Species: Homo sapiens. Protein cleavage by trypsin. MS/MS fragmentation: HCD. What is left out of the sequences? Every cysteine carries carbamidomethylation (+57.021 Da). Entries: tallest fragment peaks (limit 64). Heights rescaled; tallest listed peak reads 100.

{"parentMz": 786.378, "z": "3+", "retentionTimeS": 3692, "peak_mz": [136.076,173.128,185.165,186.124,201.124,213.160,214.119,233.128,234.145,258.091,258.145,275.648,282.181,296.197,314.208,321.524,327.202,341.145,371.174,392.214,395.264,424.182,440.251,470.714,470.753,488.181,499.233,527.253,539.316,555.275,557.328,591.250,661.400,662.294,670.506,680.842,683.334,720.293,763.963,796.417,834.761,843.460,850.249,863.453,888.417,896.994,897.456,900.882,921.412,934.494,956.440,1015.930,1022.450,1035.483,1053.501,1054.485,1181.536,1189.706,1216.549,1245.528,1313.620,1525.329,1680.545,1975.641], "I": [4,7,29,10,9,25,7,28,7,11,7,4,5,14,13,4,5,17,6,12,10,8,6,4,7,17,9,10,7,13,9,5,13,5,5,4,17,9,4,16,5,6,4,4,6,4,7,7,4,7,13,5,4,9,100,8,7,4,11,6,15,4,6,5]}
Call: IVTVGSPAGDM(+15.99)PYPCLGAYGTSK
Conf.: 0.99
Modifications: oxidation on M11; Molecular formula: C103H161N25O34S2; Calculated monoisotopic mass: 2356.1079 Da; Intensity explained: 66%; Bond coverage: 13 of 22; Protein: 11-beta-hydroxysteroid dehydrogenase type 2 (HSD11B2, P80365); Organism: Homo sapiens; Observed mass: 2356.112 Da
Interpreted peaks: 136.08 imm. Y; 173.13 int(VT-CO); 185.17 a2; 201.12 int(VT); 213.16 b2; 234.15 y2; 258.09 int(PC); 258.15 int(TVG); 296.20 b3-H2O; 314.21 b3; 341.15 int(PAGD); 371.17 int(PCL); 392.21 y4; 395.26 b4-H2O; 488.18 int(PAGDM(+15.99)); 499.23 int(PCLGA); 527.25 y10^2; 539.32 b6-H2O; 555.28 y5; 557.33 b6; 662.29 int(PCLGAY); 683.33 y7; 796.42 y8; 897.46 b10; 956.44 y9; 1022.45 y20^2; 1035.48 y10-H2O; 1053.50 y10; 1216.55 y11; 1313.62 y12